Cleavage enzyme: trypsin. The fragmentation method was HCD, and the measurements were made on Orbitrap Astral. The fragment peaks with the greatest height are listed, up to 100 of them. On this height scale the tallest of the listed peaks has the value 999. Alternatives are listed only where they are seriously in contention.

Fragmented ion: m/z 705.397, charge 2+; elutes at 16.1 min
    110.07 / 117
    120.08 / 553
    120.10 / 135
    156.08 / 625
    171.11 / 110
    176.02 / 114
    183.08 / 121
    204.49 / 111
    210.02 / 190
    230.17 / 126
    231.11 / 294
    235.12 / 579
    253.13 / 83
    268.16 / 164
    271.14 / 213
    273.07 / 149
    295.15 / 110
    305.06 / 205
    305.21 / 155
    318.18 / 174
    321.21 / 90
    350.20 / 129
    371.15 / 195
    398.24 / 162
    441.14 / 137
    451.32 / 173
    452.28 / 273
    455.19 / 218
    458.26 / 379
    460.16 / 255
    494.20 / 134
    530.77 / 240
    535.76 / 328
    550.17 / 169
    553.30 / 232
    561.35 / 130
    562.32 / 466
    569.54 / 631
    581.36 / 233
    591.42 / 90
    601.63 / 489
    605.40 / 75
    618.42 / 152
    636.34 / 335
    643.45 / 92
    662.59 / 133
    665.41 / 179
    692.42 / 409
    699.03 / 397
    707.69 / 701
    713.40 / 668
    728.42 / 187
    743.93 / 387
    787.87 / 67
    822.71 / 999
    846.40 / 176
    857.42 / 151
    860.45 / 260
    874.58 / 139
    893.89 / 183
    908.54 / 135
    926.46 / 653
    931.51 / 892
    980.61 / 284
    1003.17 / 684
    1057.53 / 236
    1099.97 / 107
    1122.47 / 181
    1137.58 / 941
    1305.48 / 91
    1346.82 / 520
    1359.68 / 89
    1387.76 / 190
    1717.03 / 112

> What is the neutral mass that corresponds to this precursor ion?
The m/z less the proton mass (1.00728), all multiplied by 2, is 1408.779 Da.

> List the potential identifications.
[+304.2071]-FNFFALLPH - near certain

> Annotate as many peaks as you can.
931.51 [b5]; 713.40 [b3]; 156.08 [y1]; 235.12 [y2-H2O]; 120.08 [imm F]; 452.28 [b1]; 860.45 [b4]; 305.21 [tag ion]; 110.07 [imm H]; 253.13 [y2]

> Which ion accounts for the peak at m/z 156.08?
m/z 156.08 is labelled y1, which refers to the last residue (H), charge 1+.

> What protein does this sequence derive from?
Protein arginine methyltransferase NDUFAF7, mitochondrial (NDUFAF7, Q7L592), residues 402 to 410.

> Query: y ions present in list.
y1 and y2.